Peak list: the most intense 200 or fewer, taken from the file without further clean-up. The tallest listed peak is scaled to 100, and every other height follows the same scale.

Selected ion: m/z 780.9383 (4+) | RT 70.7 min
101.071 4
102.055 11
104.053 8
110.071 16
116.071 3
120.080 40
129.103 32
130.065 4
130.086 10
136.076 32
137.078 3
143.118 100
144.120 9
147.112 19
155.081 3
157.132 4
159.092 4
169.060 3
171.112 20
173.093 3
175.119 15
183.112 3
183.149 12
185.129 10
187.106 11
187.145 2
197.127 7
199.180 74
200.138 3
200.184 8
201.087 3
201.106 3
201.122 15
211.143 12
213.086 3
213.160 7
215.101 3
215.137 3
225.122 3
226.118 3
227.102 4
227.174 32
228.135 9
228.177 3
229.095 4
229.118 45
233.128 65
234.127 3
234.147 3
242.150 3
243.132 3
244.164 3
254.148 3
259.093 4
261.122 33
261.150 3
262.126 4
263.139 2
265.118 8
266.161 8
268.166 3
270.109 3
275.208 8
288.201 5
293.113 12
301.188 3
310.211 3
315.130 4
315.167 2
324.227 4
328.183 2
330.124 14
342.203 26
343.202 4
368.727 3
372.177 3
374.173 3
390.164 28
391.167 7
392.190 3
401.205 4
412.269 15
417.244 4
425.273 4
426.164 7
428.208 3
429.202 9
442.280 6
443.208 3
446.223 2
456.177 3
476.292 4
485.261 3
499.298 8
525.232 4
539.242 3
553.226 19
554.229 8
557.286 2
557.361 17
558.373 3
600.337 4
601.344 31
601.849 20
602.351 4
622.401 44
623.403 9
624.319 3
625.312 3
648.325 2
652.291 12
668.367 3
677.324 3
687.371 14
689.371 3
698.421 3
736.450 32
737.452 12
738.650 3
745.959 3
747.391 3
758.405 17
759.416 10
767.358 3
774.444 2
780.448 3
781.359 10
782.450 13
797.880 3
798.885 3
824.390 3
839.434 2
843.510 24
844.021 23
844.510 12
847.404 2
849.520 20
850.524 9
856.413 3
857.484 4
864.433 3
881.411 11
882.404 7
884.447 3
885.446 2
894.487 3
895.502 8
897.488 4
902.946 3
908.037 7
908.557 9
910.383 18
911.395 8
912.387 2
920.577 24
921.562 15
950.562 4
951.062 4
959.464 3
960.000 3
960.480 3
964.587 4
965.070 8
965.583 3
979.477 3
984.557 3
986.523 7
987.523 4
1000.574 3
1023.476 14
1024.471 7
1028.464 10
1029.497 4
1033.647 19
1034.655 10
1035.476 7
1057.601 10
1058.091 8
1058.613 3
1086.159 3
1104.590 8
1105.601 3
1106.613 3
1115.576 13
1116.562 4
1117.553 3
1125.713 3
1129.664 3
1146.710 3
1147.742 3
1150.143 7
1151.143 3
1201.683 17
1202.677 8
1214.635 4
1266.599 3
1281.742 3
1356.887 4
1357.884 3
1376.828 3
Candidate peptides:
* GIPYEYVEEILENKSPLLLALNPIHKK [0.99]
Molecular formula: C146H234N34O41
Calculated monoisotopic mass: 3119.7271 Da
Precursor error: -1.0 ppm
Bond coverage: 15 of 26
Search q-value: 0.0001
Residues whose order the peaks leave open: G1-I2, Y4-I10, N13-K14, P16-L18, P23-I24
Assignments: [(147.11, "y1"), (275.21, "y2"), (412.27, "y3"), (622.40, "y5"), (736.45, "y6"), (368.73, "y6++"), (849.52, "y7"), (425.27, "y7++"), (920.58, "y8"), (1033.65, "y9"), (1356.89, "y12"), (843.51, "y15++"), (908.04, "y16++"), (964.59, "y17++"), (171.11, "b2"), (268.17, "b3"), (839.43, "b14++"), (129.10, "y1-H2O"), (130.09, "y1-NH3"), (979.48, "b17-NH3++"), (143.12, "a2"), (324.23, "internal-PLL"), (372.18, "internal-EEI"), (390.16, "internal-PYE"), (456.18, "internal-YEY"), (485.26, "internal-EEIL"), (553.23, "internal-PYEY"), (102.06, "imm E"), (110.07, "imm H"), (136.08, "imm Y"), (137.08, "imm Y isotope"), (144.12, "a2 isotope"), (391.17, "internal-PYE isotope"), (554.23, "internal-PYEY isotope"), (623.40, "y5 isotope"), (737.45, "y6 isotope"), (850.52, "y7 isotope"), (1034.66, "y9 isotope"), (1357.88, "y12 isotope")]

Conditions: Organism: Arabidopsis thaliana. The study asks how heat stress changes the nuclear proteome of Arabidopsis seedlings. Nuclei were isolated from 15-day-old Col-0 seedlings at 22 °C, after 37 °C for 4 h or 24 h, and after 24 h recovery at 22 °C, with three biological replicates each, and analysed by label-free quantification. Sample conditions: strain: Col-0; material: seedling nuclei; time: 15-day-old seedlings; medium: MS medium with 1% sucrose; extract: nuclear protein extract. Cleavage enzyme: trypsin. The spectra were recorded on Q Exactive Plus.